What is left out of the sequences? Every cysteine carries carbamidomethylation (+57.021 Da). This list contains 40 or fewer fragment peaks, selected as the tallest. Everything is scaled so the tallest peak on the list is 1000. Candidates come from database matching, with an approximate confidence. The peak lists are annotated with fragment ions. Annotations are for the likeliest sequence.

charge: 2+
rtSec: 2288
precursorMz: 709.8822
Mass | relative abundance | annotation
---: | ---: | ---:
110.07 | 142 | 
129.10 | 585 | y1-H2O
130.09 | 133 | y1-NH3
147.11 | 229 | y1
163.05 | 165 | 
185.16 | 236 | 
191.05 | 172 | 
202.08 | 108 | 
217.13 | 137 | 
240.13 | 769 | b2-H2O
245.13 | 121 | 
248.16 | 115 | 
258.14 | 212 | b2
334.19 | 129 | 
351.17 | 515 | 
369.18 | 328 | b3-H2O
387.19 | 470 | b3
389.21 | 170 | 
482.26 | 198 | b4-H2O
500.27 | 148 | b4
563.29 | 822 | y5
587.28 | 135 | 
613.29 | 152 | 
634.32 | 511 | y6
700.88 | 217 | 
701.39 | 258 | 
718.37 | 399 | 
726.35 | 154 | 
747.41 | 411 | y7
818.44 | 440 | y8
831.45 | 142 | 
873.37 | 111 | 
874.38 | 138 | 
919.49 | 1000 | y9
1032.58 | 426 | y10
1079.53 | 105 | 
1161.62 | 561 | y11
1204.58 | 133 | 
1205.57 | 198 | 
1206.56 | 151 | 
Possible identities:
1. Q[+0.9840]KEITALAPSTMK 99%
Modifications: deamidation on Q1
Chemical formula: C61H107N15O21S
Monoisotopic mass: 1417.7487 Da
Precursor error: +0.8 ppm
Bond coverage: 8 of 12
Observed mass: 1417.750 Da
Stretches of unproven order: Q1-K2, P9-M12

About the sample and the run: The sample was taken from Homo sapiens. Fragmentation used: HCD.